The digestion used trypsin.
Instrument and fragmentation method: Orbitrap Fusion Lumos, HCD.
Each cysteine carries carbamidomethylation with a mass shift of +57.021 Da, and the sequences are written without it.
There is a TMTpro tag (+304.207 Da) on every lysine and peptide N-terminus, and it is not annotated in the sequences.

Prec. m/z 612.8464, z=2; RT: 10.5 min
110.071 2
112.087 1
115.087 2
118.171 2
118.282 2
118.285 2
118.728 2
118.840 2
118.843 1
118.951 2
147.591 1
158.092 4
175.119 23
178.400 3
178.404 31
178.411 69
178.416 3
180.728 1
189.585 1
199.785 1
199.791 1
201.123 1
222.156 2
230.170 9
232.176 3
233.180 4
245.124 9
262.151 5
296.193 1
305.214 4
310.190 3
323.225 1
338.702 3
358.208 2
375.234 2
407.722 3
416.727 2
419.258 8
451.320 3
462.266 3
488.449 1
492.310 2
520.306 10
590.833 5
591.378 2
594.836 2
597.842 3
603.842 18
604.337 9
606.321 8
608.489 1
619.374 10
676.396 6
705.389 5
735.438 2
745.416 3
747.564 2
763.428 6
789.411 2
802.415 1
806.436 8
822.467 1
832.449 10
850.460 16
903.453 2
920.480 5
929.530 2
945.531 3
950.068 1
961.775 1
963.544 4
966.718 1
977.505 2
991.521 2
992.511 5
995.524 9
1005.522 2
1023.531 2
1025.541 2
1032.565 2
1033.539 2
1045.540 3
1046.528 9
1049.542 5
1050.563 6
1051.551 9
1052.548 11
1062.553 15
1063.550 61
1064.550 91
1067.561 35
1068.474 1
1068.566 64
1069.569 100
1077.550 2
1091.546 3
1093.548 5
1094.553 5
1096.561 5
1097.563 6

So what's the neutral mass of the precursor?
Neutral mass = 2 × (m/z − 1.00728) = 1223.678 Da.

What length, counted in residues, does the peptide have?
It has 9 residues.

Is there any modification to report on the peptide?
Nope.

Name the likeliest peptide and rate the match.
1) NTVGSSISR - 0.99

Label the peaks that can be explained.
112.087	imm R-NH3
158.092	y1-NH3
175.119	y1
245.124	y2-NH3
262.151	y2
305.214	intact tag
358.208	y3-NH3
375.234	y3
419.258	b1
462.266	y4
492.310	a2
520.306	b2
591.378	a3
603.842	parent-H2O 2+
604.337	parent-NH3 2+
606.321	y6
619.374	b3
676.396	b4
705.389	y7
745.416	b5-H2O
763.428	b5
789.411	y8-NH3
806.436	y8
822.467	a6
832.449	b6-H2O
850.460	b6
945.531	b7-H2O
963.544	b7
1032.565	b8-H2O

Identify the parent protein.
Glutamine--fructose-6-phosphate aminotransferase [isomerizing] 1 (GFPT1, Q06210), residues 466 to 474 (shared; other genes: 1).

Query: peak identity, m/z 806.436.
m/z 806.436, ion y8, the last 8 residues (TVGSSISR), charge 1+.